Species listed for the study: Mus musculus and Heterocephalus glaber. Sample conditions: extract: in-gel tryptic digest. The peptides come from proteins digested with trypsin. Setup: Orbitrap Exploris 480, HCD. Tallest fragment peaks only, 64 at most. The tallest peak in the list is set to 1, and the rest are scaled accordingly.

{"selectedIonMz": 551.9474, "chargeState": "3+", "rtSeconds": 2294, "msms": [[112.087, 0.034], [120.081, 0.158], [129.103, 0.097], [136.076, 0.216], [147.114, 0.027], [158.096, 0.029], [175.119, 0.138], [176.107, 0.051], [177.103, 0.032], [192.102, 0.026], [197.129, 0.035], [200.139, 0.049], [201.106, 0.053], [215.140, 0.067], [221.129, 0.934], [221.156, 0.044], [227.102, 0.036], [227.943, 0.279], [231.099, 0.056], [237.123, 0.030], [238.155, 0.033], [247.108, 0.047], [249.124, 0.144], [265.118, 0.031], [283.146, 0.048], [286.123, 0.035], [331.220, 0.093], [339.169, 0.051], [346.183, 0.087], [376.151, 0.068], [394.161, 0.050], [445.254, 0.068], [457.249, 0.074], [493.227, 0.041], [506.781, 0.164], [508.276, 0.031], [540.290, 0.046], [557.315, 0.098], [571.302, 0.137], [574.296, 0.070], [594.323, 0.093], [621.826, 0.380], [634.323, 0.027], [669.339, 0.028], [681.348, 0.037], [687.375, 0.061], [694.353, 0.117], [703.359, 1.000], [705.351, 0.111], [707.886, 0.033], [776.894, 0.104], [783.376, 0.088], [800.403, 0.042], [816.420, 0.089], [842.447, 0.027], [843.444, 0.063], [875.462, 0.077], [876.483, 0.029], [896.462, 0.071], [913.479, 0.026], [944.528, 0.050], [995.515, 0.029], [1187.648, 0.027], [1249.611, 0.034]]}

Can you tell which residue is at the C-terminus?
Arginine (R)

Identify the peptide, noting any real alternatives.
TFYTEVLNEPERR - almost certain, 99%

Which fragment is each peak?
175.12 = y1 | 331.22 = y2 | 557.32 = y4 | 800.40 = y6 | 913.48 = y7 | 457.25 = y7++ | 506.78 = y8++ | 571.30 = y9++ | 621.83 = y10++ | 703.36 = y11++ | 776.89 = y12++ | 249.12 = b2 | 540.29 = y4-NH3 | 669.34 = y5-NH3 | 783.38 = y6-NH3 | 896.46 = y7-NH3 | 694.35 = y11-H2O++ | 221.13 = a2 | 227.10 = int(EP) | 231.10 = int(TE) | 237.12 = int(YT-CO) | 247.11 = int(YT-H2O) | 265.12 = int(YT) | 376.15 = int(YTE-H2O) | 394.16 = int(YTE) | 493.23 = int(YTEV) | 112.09 = imm R-NH3 | 120.08 = imm F | 136.08 = imm Y